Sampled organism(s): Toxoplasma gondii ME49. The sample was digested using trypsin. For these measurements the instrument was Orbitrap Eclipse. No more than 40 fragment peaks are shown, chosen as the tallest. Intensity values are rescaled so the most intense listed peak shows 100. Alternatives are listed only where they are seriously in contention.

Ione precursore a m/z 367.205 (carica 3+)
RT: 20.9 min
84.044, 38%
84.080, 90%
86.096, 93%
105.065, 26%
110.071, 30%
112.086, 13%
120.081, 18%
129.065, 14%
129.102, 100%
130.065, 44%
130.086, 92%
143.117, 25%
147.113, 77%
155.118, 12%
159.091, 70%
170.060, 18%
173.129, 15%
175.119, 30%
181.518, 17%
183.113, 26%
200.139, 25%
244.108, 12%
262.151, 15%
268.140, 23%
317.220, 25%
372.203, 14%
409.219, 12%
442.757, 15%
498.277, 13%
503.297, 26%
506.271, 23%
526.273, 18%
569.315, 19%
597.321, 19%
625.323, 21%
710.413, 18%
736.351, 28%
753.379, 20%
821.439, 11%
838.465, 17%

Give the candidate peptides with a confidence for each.
SQRPGAWGLK, 0.99

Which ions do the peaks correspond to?
- imm Q-NH3, 84.044
- imm K-NH3, 84.080
- imm L/I, 86.096
- imm R-NH3, 112.086
- y1-H2O+, 129.102
- y1-NH3+, 130.086
- y1+, 147.113
- imm W, 159.091
- y3+, 317.220
- b3+, 372.203
- y8++, 442.757
- y9-NH3++, 498.277
- y4+, 503.297
- b5+, 526.273